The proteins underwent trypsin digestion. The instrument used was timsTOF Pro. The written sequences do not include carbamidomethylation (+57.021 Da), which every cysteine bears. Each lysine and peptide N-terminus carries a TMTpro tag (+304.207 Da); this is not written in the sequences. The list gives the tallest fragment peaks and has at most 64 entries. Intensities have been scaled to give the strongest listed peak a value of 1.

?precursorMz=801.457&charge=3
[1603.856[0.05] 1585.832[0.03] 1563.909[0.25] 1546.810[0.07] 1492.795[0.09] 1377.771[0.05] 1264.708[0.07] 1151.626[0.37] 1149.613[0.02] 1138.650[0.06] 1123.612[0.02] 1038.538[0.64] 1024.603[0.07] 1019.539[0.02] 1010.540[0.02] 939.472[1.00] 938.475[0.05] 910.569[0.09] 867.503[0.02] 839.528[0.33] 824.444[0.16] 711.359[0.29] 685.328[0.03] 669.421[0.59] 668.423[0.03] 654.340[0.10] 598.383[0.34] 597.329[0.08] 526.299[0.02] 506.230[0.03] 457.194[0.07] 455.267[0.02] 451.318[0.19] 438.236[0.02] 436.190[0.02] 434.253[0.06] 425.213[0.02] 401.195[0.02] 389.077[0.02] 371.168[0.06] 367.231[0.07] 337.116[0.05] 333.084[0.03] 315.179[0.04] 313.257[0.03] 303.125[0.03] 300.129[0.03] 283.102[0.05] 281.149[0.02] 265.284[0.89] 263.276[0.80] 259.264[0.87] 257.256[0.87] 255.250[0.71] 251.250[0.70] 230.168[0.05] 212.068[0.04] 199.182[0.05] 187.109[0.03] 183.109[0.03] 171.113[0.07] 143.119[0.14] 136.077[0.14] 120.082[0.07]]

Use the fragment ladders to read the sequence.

The precursor ion (m/z 801.457, charge 3+) has a neutral mass of 2401.349 Da.

y ladder as read from the C-terminus, with water plus a proton (19.018) as the base:
y1 451.318: +432.300 = K(+304.21)
y2 598.383: +147.065 = F
y3 669.421: +71.038 = A
y5 839.528: +170.107 = perhaps A + V, or G + L/I (order unknown)
y6 910.569: +71.041 = A
y7 1024.603: +114.034 = N
y8 1138.650: +114.047 = N
Between the last y ion and the whole peptide (MH+): 1263.71 = a gap (residues unknown)

From the N-terminus, the b series, with one proton (1.007) as its origin:
b1 434.253: +433.246 = E with the terminal +304.21
b3 654.340: +220.087 = perhaps G + Y (order unknown)
b4 711.359: +57.019 = G
b5 824.444: +113.085 = L/I
b6 939.472: +115.028 = D
b7 1038.538: +99.066 = V
b8 1151.626: +113.088 = L/I
b9 1264.708: +113.082 = L/I
b11 1492.795: +228.087 = perhaps M + P, or N + N (order unknown)

Result: E[220.087 Da]GLDVLLNNA[170.107 Da]AFK, incomplete where a mass is shown. L is written for L/I.

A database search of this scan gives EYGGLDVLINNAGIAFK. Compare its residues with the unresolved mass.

220.087: YG, 220.085 by calculation
170.107: GI, 170.106 by calculation
Calculated mass 2401.350 Da; observed 2401.349 Da.

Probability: 0.99
Explained peaks:
120.082  immonium F
136.077  immonium Y
143.119  internal GL-CO
171.113  internal GL
300.129  internal NNA
434.253  b1
451.318  y1
598.383  y2
654.340  b3
669.421  y3
711.359  b4
824.444  b5
839.528  y5
910.569  y6
939.472  b6
1010.540  a7
1024.603  y7
1038.538  b7
1138.650  y8
1151.626  b8
1264.708  b9
1492.795  b11
1546.810  b12-NH3